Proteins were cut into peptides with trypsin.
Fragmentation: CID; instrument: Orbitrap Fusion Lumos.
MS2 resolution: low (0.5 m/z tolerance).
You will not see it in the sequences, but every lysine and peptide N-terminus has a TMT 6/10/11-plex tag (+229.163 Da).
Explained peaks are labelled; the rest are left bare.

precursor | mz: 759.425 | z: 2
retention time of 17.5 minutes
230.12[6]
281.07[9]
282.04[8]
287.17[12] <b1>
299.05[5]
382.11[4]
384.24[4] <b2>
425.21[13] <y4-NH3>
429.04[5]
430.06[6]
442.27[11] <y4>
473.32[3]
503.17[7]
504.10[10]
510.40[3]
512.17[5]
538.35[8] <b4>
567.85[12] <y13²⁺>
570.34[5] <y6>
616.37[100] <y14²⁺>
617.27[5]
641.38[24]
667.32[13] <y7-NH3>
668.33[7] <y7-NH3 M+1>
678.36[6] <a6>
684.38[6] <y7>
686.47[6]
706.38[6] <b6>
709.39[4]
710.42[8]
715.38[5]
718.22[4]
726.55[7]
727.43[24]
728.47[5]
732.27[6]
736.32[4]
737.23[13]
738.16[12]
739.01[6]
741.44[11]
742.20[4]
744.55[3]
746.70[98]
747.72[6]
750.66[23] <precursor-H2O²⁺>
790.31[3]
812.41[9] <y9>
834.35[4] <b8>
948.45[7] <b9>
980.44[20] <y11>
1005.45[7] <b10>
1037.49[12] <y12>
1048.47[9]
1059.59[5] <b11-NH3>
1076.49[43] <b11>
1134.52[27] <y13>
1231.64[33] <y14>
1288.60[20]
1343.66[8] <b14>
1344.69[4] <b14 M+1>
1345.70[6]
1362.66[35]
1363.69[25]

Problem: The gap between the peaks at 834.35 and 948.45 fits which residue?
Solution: Spacing 114.10 -> asparagine (N), residue mass 114.04.

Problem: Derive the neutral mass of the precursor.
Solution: 1516.835 Da, from (m/z − 1.00728) × 2.

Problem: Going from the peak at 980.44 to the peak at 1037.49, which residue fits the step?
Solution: The gap equals 57.05 and corresponds to glycine (G), which has a residue mass of 57.02.

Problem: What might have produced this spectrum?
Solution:
#1 GPPGPAGANGAPGLR (prob. 99%)